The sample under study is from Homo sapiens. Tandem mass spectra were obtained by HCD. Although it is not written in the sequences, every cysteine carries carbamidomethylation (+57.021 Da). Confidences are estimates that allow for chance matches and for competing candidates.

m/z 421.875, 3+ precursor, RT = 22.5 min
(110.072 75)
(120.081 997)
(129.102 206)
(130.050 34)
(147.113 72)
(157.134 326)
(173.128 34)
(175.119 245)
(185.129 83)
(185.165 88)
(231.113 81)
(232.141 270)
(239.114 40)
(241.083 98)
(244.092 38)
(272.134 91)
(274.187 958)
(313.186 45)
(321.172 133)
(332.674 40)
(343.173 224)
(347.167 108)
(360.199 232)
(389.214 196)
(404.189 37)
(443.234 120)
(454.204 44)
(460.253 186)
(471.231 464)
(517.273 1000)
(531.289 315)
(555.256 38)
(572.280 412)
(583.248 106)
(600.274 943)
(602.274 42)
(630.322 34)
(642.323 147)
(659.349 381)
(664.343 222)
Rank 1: RDAQEFGADVR
ID confidence: 0.99
Mods: none; Formula: C52H82N18O19; Explained intensity: 68%; Bond coverage: 9 of 10; Order not fixed by the main ion series: R1-D2
Peak identities: 175.119 y1, 274.187 y2, 389.214 y3, 460.253 y4, 517.273 y5, 664.343 y6, 332.674 y6(2+), 272.134 b2, 343.173 b3, 471.231 b4, 600.274 b5, 454.204 b4-17, 583.248 b5-17, 443.234 a4, 572.280 a5, 244.092 int(GAD), 120.081 F immonium